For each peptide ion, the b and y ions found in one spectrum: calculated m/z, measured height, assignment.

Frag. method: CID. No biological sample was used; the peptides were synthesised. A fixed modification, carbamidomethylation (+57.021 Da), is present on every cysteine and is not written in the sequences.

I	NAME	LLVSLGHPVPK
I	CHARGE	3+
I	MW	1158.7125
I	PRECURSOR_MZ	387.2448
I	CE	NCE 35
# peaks
mz 227.175 abund 0.170 <b2+>;
mz 317.687 abund 0.020 <y6++>;
mz 326.244 abund 0.020 <b3+>;
mz 374.229 abund 0.020 <y7++>;
mz 417.745 abund 0.130 <y8++>;
mz 458.784 abund 0.020 <b9++>;
mz 467.279 abund 1.000 <y9++>;
mz 523.821 abund 0.090 <y10++>
//

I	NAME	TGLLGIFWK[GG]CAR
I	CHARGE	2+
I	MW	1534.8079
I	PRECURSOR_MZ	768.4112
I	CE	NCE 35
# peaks
mz 246.156 abund 0.020 <y2+>;
mz 272.160 abund 0.110 <b3+>;
mz 385.245 abund 0.060 <b4+>;
mz 406.187 abund 0.210 <y3+>;
mz 442.266 abund 0.120 <b5+>;
mz 491.240 abund 0.030 <y6++>;
mz 547.782 abund 0.020 <y7++>;
mz 555.350 abund 0.180 <b6+>;
mz 576.293 abund 0.080 <y8++>;
mz 632.835 abund 0.240 <y9++>;
mz 645.837 abund 0.030 <b10++>;
mz 648.325 abund 0.320 <y4+>;
mz 681.355 abund 0.020 <b11++>;
mz 689.377 abund 0.120 <y10++>;
mz 702.419 abund 0.100 <b7+>;
mz 717.887 abund 0.040 <y11++>;
mz 834.404 abund 0.540 <y5+>;
mz 888.498 abund 0.070 <b8+>;
mz 981.472 abund 1.000 <y6+>;
mz 1094.556 abund 0.150 <y7+>;
mz 1130.636 abund 0.160 <b9+>;
mz 1151.578 abund 0.490 <y8+>;
mz 1264.662 abund 0.050 <y9+>;
mz 1290.666 abund 0.030 <b10+>;
mz 1361.703 abund 0.060 <b11+>
//

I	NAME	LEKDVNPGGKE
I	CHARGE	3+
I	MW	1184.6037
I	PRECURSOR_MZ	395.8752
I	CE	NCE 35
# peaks
mz 148.060 abund 0.050 <y1+>;
mz 186.118 abund 0.010 <b3++>;
mz 243.134 abund 0.330 <b2+>;
mz 244.129 abund 1.000 <y5++>;
mz 276.155 abund 0.010 <y2+>;
mz 301.151 abund 0.040 <y6++>;
mz 333.177 abund 0.100 <y3+>;
mz 350.187 abund 0.360 <b6++>;
mz 371.229 abund 0.010 <b3+>;
mz 390.198 abund 0.070 <y4+>;
mz 427.224 abund 0.070 <b8++>;
mz 472.246 abund 0.660 <y9++>;
mz 486.256 abund 0.070 <b4+>;
mz 487.251 abund 0.970 <y5+>;
mz 519.783 abund 0.110 <b10++>;
mz 536.767 abund 0.290 <y10++>;
mz 585.324 abund 0.100 <b5+>;
mz 699.367 abund 0.210 <b6+>;
mz 700.362 abund 0.080 <y7+>
//

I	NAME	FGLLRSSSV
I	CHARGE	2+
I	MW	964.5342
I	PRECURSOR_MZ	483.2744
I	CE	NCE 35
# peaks
mz 205.097 abund 0.570 <b2+>;
mz 292.150 abund 0.030 <y3+>;
mz 318.181 abund 0.410 <b3+>;
mz 379.182 abund 0.080 <y4+>;
mz 381.229 abund 0.350 <y7++>;
mz 409.740 abund 0.020 <y8++>;
mz 424.735 abund 0.330 <b8++>;
mz 431.265 abund 0.120 <b4+>;
mz 535.283 abund 0.700 <y5+>;
mz 587.366 abund 0.330 <b5+>;
mz 648.367 abund 1.000 <y6+>;
mz 674.398 abund 0.130 <b6+>;
mz 761.452 abund 0.850 <y7+>;
mz 818.473 abund 0.320 <y8+>;
mz 848.462 abund 0.310 <b8+>
//

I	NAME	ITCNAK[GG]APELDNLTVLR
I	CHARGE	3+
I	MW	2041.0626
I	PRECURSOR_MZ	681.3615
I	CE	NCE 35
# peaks
mz 215.139 abund 0.040 <b2+>;
mz 288.203 abund 0.080 <y2+>;
mz 358.227 abund 0.020 <y6++>;
mz 375.170 abund 0.020 <b3+>;
mz 387.271 abund 0.140 <y3+>;
mz 401.697 abund 0.010 <b6++>;
mz 415.740 abund 0.010 <y7++>;
mz 437.216 abund 0.020 <b7++>;
mz 472.282 abund 0.050 <y8++>;
mz 485.742 abund 0.030 <b8++>;
mz 488.319 abund 0.520 <y4+>;
mz 489.213 abund 0.110 <b4+>;
mz 536.803 abund 0.030 <y9++>;
mz 550.264 abund 0.090 <b9++>;
mz 560.250 abund 0.150 <b5+>;
mz 585.330 abund 1.000 <y10++>;
mz 601.403 abund 0.170 <y5+>;
mz 606.806 abund 0.100 <b10++>;
mz 620.848 abund 0.450 <y11++>;
mz 664.319 abund 0.130 <b11++>;
mz 715.446 abund 0.210 <y6+>;
mz 721.341 abund 0.070 <b12++>;
mz 741.917 abund 0.300 <y12++>;
mz 777.436 abund 0.290 <y13++>;
mz 802.388 abund 0.260 <b6+>;
mz 828.406 abund 0.070 <b14++>;
mz 830.473 abund 0.300 <y7+>;
mz 834.457 abund 0.160 <y14++>;
mz 873.425 abund 0.510 <b7+>;
mz 877.941 abund 0.070 <b15++>;
mz 914.473 abund 0.450 <y15++>;
mz 934.483 abund 0.060 <b16++>;
mz 943.557 abund 0.150 <y8+>;
mz 964.997 abund 0.100 <y16++>;
mz 970.477 abund 0.050 <b8+>;
mz 1072.600 abund 0.040 <y9+>;
mz 1099.520 abund 0.030 <b9+>;
mz 1169.652 abund 0.190 <y10+>;
mz 1240.690 abund 0.040 <y11+>
//

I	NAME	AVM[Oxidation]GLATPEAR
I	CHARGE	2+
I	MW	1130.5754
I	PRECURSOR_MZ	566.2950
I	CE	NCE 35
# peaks
mz 246.156 abund 0.065 <y2+>;
mz 318.148 abund 0.185 <b3+>;
mz 375.199 abund 0.065 <y3+>;
mz 472.251 abund 0.815 <y4+>;
mz 481.242 abund 0.826 <y9++>;
mz 488.254 abund 0.674 <b5+>;
mz 530.776 abund 0.033 <y10++>;
mz 559.291 abund 0.511 <b6+>;
mz 573.299 abund 0.576 <y5+>;
mz 644.336 abund 1.000 <y6+>;
mz 660.339 abund 0.435 <b7+>;
mz 757.420 abund 0.087 <y7+>;
mz 814.442 abund 0.457 <y8+>;
mz 886.434 abund 0.033 <b9+>;
mz 957.471 abund 0.022 <b10+>;
mz 961.477 abund 0.065 <y9+>
//

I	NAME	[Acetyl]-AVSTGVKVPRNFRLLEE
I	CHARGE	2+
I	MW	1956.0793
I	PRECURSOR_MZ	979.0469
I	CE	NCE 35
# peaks
mz 300.155 abund 0.020 <b3+>;
mz 401.203 abund 0.010 <b4+>;
mz 441.258 abund 0.060 <b9++>;
mz 458.225 abund 0.080 <b5+>;
mz 557.293 abund 0.080 <b6+>;
mz 587.322 abund 0.010 <y9++>;
mz 636.857 abund 0.020 <y10++>;
mz 649.864 abund 0.010 <b12++>;
mz 659.372 abund 0.030 <y5+>;
mz 685.388 abund 0.010 <b7+>;
mz 700.904 abund 0.040 <y11++>;
mz 727.915 abund 0.160 <b13++>;
mz 750.438 abund 0.030 <y12++>;
mz 778.949 abund 0.090 <y13++>;
mz 784.456 abund 0.220 <b8+>;
mz 806.441 abund 0.060 <y6+>;
mz 829.473 abund 0.020 <y14++>;
mz 840.999 abund 0.130 <b15++>;
mz 872.989 abund 0.060 <y15++>;
mz 881.509 abund 0.030 <b9+>;
mz 905.520 abund 1.000 <b16++>;
mz 920.484 abund 0.070 <y7+>;
mz 922.523 abund 0.080 <y16++>;
mz 1037.610 abund 0.040 <b10+>;
mz 1151.653 abund 0.040 <b11+>;
mz 1173.637 abund 0.100 <y9+>;
mz 1272.706 abund 0.030 <y10+>;
mz 1298.722 abund 0.020 <b12+>;
mz 1400.801 abund 0.010 <y11+>
//

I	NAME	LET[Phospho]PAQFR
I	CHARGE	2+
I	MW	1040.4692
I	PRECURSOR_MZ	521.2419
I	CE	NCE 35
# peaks
mz 175.119 abund 0.040 <y1+>;
mz 243.134 abund 0.210 <b2+>;
mz 309.672 abund 0.030 <y5++>;
mz 322.187 abund 0.160 <y2+>;
mz 400.179 abund 0.020 <y6++>;
mz 424.148 abund 0.550 <b3+>;
mz 450.246 abund 0.160 <y3+>;
mz 464.700 abund 0.110 <y7++>;
mz 592.238 abund 0.030 <b5+>;
mz 618.336 abund 1.000 <y5+>;
mz 720.296 abund 0.030 <b6+>;
mz 799.350 abund 0.300 <y6+>;
mz 867.365 abund 0.010 <b7+>;
mz 928.392 abund 0.010 <y7+>
//

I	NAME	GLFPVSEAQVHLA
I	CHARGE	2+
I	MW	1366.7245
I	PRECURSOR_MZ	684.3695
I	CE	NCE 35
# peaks
mz 318.181 abund 0.060 <b3+>;
mz 340.198 abund 0.040 <y3+>;
mz 415.234 abund 0.020 <b4+>;
mz 439.266 abund 0.030 <y4+>;
mz 514.302 abund 0.050 <b5+>;
mz 525.783 abund 1.000 <y10++>;
mz 567.325 abund 0.090 <y5+>;
mz 583.304 abund 0.050 <b11++>;
mz 599.317 abund 0.310 <y11++>;
mz 601.334 abund 0.050 <b6+>;
mz 638.362 abund 0.100 <y6+>;
mz 639.846 abund 0.090 <b12++>;
mz 655.859 abund 0.040 <y12++>;
mz 730.377 abund 0.040 <b7+>;
mz 767.405 abund 0.070 <y7+>;
mz 801.414 abund 0.080 <b8+>;
mz 854.437 abund 0.160 <y8+>;
mz 929.473 abund 0.040 <b9+>;
mz 953.505 abund 0.040 <y9+>;
mz 1028.541 abund 0.050 <b10+>;
mz 1050.558 abund 0.420 <y10+>
//

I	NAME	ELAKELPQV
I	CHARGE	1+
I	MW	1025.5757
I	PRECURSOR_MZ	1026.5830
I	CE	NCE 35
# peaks
mz 343.198 abund 0.060 <y3+>;
mz 442.266 abund 0.130 <b4+>;
mz 456.282 abund 0.050 <y4+>;
mz 571.309 abund 0.110 <b5+>;
mz 684.393 abund 1.000 <b6+>;
mz 713.419 abund 0.080 <y6+>;
mz 781.445 abund 0.030 <b7+>;
mz 784.456 abund 0.060 <y7+>;
mz 897.540 abund 0.020 <y8+>;
mz 909.504 abund 0.210 <b8+>
//

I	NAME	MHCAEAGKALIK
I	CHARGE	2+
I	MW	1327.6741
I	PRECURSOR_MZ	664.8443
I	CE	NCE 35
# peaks
mz 260.197 abund 0.050 <y2+>;
mz 269.107 abund 0.550 <b2+>;
mz 373.281 abund 0.040 <y3+>;
mz 429.137 abund 0.260 <b3+>;
mz 443.189 abund 0.020 <b8++>;
mz 444.318 abund 0.090 <y4+>;
mz 478.707 abund 0.020 <b9++>;
mz 500.174 abund 0.090 <b4+>;
mz 530.795 abund 0.150 <y10++>;
mz 535.250 abund 0.180 <b10++>;
mz 572.413 abund 0.040 <y5+>;
mz 591.792 abund 0.180 <b11++>;
mz 599.324 abund 0.550 <y11++>;
mz 629.217 abund 0.340 <b5+>;
mz 700.254 abund 0.370 <b6+>;
mz 757.276 abund 0.060 <b7+>;
mz 829.514 abund 0.180 <y8+>;
mz 885.371 abund 0.080 <b8+>;
mz 900.551 abund 0.420 <y9+>;
mz 956.408 abund 0.050 <b9+>;
mz 1060.582 abund 1.000 <y10+>;
mz 1069.492 abund 0.180 <b10+>;
mz 1182.576 abund 0.200 <b11+>;
mz 1197.641 abund 0.020 <y11+>
//

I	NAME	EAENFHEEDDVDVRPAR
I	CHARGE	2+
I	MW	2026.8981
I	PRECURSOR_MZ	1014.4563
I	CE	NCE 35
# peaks
mz 343.209 abund 0.050 <y3+>;
mz 499.310 abund 0.030 <y4+>;
mz 598.378 abund 1.000 <y5+>;
mz 658.257 abund 0.010 <b11++>;
mz 713.405 abund 0.050 <y6+>;
mz 719.339 abund 0.050 <y12++>;
mz 728.300 abund 0.040 <b6+>;
mz 792.874 abund 0.040 <y13++>;
mz 812.474 abund 0.300 <y7+>;
mz 843.356 abund 0.020 <b14++>;
mz 849.895 abund 0.190 <y14++>;
mz 857.342 abund 0.060 <b7+>;
mz 914.416 abund 0.040 <y15++>;
mz 927.501 abund 0.300 <y8+>;
mz 949.935 abund 0.170 <y16++>;
mz 986.385 abund 0.070 <b8+>;
mz 1042.528 abund 0.050 <y9+>;
mz 1101.412 abund 0.200 <b9+>;
mz 1171.570 abund 0.050 <y10+>;
mz 1216.439 abund 0.200 <b10+>;
mz 1300.613 abund 0.010 <y11+>;
mz 1315.507 abund 0.050 <b11+>;
mz 1430.534 abund 0.670 <b12+>;
mz 1529.603 abund 0.030 <b13+>;
mz 1685.704 abund 0.040 <b14+>;
mz 1853.794 abund 0.020 <b16+>
//